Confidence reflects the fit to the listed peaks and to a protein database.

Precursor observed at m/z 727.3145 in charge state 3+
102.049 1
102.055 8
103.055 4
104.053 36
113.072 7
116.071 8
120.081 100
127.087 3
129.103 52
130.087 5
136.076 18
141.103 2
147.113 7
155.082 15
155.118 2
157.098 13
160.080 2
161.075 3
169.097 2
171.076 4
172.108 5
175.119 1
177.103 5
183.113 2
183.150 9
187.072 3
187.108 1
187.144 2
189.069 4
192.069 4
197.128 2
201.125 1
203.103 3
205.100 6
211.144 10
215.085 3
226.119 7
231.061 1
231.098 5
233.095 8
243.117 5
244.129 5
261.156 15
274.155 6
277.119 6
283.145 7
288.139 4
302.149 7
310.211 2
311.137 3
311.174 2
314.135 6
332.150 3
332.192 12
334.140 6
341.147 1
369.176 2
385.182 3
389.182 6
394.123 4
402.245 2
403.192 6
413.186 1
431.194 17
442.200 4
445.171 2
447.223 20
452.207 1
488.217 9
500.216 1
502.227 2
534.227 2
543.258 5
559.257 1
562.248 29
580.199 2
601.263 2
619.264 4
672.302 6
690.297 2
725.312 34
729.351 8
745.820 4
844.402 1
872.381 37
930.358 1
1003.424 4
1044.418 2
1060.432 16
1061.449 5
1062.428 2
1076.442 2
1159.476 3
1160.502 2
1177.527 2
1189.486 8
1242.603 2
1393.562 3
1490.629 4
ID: GVMTSE(me)APGFEGMFYDDANK (confidence 85%)
Modifications: methylation on E6 | Theoretical neutral mass: 2178.9238 Da | Mass error: -1.0 ppm | From protein: Isoleucine--tRNA ligase (ileS, Q45477) | Organism: Bacillus subtilis | Neutral mass: 2178.922 Da | Order not fixed by the main ion series: G1-V2, S5-A7
Labelled peaks: Imm-F = 120.08, a2 = 129.10, y7 = 872.38, Imm-M = 104.05, y6 = 725.31, y5 = 562.25, y4 = 447.22, Imm-Y = 136.08, int. PGFE = 431.19, y9 = 1060.43, int. PG = 155.08, y2 = 261.16, b2 = 157.10, y3 = 332.19, int. PGFEG = 488.22, int. MT = 233.10, y10 = 1189.49, Imm-E = 102.06, int. PGF = 302.15, y1 = 147.11, int. APG = 226.12, b7-H2O = 672.30, b4 = 389.18, int. FE = 277.12, int. GFE = 334.14, int. GF = 205.10, int. SE(me) = 231.10, y2-NH3 = 244.13, y1-NH3 = 130.09, int. GF-CO = 177.10, y8 = 1003.42, y13 = 1490.63, b3 = 288.14, int. YDD = 394.12, y13++ = 745.82, int. GM = 189.07, int. EG = 187.07, int. MT-H2O = 215.09, y12 = 1393.56, int. PG-CO = 127.09, int. SE(me)-CO = 203.10, int. GM-CO = 161.08, b6-H2O = 601.26, int. E(me)APG = 369.18, int. AP-CO = 141.10, int. AP = 169.10, b12 = 1177.53, b9 = 844.40, int. DD = 231.06

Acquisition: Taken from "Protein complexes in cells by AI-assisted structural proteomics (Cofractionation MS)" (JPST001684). Taxon: Bacillus subtilis subsp. subtilis str. 168. Sample details: strain: 168. The enzyme used for digestion was trypsin. The mass spectrometer used for acquisition was Q Exactive.